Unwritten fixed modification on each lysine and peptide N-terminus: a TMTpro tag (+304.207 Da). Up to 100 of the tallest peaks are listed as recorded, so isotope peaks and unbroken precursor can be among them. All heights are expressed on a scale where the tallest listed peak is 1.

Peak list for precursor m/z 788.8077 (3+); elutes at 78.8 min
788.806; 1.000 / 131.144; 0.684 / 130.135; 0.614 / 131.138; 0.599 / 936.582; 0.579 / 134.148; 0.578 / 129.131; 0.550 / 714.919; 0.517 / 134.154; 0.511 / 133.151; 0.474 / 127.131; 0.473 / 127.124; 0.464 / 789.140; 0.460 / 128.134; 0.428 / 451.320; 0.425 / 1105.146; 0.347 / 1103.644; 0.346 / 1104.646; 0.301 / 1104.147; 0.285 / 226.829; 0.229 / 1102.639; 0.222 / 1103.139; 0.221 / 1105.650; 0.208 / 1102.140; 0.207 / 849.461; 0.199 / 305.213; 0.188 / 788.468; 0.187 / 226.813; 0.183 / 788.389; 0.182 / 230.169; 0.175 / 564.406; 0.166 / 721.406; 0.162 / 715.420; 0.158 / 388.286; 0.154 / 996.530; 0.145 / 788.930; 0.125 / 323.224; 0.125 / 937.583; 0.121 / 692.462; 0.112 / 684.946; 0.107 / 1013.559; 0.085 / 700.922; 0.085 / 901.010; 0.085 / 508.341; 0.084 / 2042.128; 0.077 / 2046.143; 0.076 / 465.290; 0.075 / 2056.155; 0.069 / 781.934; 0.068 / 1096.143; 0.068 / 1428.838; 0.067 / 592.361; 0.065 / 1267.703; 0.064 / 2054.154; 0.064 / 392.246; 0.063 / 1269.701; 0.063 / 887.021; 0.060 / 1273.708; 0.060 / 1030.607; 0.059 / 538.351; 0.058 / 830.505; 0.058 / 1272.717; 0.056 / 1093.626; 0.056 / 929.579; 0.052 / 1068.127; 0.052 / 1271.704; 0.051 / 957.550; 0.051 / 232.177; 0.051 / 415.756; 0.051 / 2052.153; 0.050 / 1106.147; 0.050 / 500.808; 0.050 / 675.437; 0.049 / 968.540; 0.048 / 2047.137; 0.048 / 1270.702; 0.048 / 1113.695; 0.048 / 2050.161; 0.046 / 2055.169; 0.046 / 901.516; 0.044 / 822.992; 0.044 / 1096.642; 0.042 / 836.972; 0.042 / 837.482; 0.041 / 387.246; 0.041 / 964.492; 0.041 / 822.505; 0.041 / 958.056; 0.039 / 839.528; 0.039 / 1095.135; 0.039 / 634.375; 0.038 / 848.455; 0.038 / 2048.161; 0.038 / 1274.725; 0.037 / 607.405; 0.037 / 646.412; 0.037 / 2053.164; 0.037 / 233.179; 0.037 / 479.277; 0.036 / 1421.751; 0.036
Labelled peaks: 451.32 = y1 +K | 564.41 = y2 +L | 692.46 = y3 +Q | 839.53 = y4 +F | 936.58 = y5 +P | 684.95 = y6 2+ +K | 822.51 = y8 2+ +QF | 887.02 = y9 2+ +E | 392.25 = b1 +S | 479.28 = b2 +S | 592.36 = b3 +L | 721.41 = b4 +E | 849.46 = b5 +Q | 996.53 = b6 +F | 1428.84 = b7 +K | 714.92 = b7 2+ | 836.97 = b9 2+ +PF | 901.01 = b10 2+ +Q | 957.55 = b11 2+ +L | 675.44 = y3-NH3 | 968.54 = a6 | 788.81 = parent 3+ | 837.48 = internal EQFK | 305.21 = whole tag | 127.12 = reporter | 127.13 = reporter | 128.13 = reporter | 129.13 = reporter | 130.14 = reporter | 131.14 = reporter | 131.14 = reporter | 133.15 = reporter | 134.15 = reporter | 134.15 = reporter | 715.42 = b7 2+ iso1 | 789.14 = parent 3+ iso1 | 901.52 = b10 2+ iso1 | 937.58 = y5 iso1 | 958.06 = b11 2+ iso1
Best match: SSLEQFKPFQLK
Est. probability: 0.99
PTMs: only the fixed ones
Formula: C92[13C]21H181N19[15N]6O28
Mass error: -0.9 ppm
From protein: Putative serine/threonine protein kinase (Bd2869, Q6MJB2)
Position in protein: 74-85
Organism: Bdellovibrio bacteriovorus

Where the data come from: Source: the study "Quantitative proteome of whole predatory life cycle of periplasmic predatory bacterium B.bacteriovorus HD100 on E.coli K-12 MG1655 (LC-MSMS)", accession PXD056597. The analysed material came from Bdellovibrio bacteriovorus HD100. Sample details: strain: HD100 and K-12 MG1655; material: cell pellet; genotype: wild type; medium: Ca/HEPES buffer. Enzyme: trypsin. Instrument | Orbitrap Fusion Lumos.